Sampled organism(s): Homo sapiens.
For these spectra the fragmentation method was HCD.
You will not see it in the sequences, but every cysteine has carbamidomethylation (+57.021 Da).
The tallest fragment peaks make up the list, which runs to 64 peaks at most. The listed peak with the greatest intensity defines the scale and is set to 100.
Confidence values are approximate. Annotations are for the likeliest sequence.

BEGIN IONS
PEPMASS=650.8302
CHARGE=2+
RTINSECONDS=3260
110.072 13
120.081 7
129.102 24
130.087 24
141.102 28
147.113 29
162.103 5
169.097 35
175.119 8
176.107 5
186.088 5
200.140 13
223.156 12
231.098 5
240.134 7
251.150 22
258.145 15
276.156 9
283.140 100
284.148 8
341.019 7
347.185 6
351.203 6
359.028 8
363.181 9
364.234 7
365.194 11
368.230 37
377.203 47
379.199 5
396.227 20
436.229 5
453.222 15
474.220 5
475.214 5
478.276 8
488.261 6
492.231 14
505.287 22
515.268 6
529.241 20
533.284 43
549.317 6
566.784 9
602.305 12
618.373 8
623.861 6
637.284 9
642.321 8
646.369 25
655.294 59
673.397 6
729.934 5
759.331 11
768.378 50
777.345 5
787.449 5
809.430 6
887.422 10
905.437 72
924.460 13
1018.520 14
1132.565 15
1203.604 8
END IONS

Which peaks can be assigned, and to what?
147.11 = y1+, 276.16 = y2+, 377.20 = y3+, 492.23 = y4+, 655.29 = y5+, 768.38 = y6+, 905.44 = y7+, 453.22 = y7++, 1018.52 = y8+, 1132.57 = y9+, 566.78 = y9++, 1203.60 = y10+, 602.31 = y10++, 169.10 = b2+, 283.14 = b3+, 396.23 = b4+, 533.28 = b5+, 646.37 = b6+, 809.43 = b7+, 924.46 = b8+, 129.10 = y1-H2O+, 130.09 = y1-NH3+, 258.15 = y2-H2O+, 474.22 = y4-H2O+, 637.28 = y5-H2O+, 887.42 = y7-H2O+, 379.20 = b4-NH3+, 515.27 = b5-H2O+, 141.10 = a2+, 368.23 = a4+, 505.29 = a5+, 618.37 = a6+, 642.32 = precursor-NH3++, 186.09 = internal AN, 223.16 = internal IH-CO, 231.10 = internal TE, 251.15 = internal IH, 364.23 = internal IHI, 365.19 = internal NIH, 436.23 = internal ANIH, 478.28 = internal NIHI, 529.24 = internal HIYD, 110.07 = immonium H

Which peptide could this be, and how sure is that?
PANIHIYDTEK
Confidence: very strong
Next best: none in contention

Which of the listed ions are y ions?
y1, y2, y3, y4, y5, y6, y7, y8, y9 and y10.

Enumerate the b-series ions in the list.
b2, b3, b4, b5, b6, b7 and b8.

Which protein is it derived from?
Glycylpeptide N-tetradecanoyltransferase 1 (NMT1, P30419), residues 230 to 240.